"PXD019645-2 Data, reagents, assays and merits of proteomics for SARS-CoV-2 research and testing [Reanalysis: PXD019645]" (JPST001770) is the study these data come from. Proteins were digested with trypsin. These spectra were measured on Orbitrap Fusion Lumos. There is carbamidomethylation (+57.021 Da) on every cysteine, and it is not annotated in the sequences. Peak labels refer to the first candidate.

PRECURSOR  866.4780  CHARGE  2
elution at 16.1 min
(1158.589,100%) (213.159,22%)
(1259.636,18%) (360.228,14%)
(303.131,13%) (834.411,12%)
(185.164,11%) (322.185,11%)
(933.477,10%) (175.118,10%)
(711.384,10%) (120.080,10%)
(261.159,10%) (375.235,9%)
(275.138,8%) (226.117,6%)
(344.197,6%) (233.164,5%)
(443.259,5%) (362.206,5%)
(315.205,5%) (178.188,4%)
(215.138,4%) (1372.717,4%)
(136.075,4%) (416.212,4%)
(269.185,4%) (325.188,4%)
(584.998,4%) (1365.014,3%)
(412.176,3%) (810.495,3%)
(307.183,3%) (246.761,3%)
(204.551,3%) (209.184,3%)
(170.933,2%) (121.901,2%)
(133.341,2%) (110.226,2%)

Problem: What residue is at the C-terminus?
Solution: Arginine, R.

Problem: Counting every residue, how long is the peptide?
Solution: 15 residues long.

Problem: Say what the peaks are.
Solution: 1158.589 [y10], 213.159 [b2], 1259.636 [y11], 360.228 [b3], 834.411 [y7], 185.164 [a2], 933.477 [y8], 175.118 [y1], 120.080 [imm. F], 261.159 [internal-LF], 375.235 [y3], 226.117 [internal-PQ], 344.197 [internal-FLT-H2O], 233.164 [internal-LF-CO], 362.206 [internal-FLT], 215.138 [internal-LT], 1372.717 [y12], 325.188 [internal-PQV]

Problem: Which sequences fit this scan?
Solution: VLFLTPQVMVNDLSR 0.99

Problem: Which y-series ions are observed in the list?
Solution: y1, y3, y7, y8, y10, y11 and y12.

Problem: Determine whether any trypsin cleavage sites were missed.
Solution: No, none.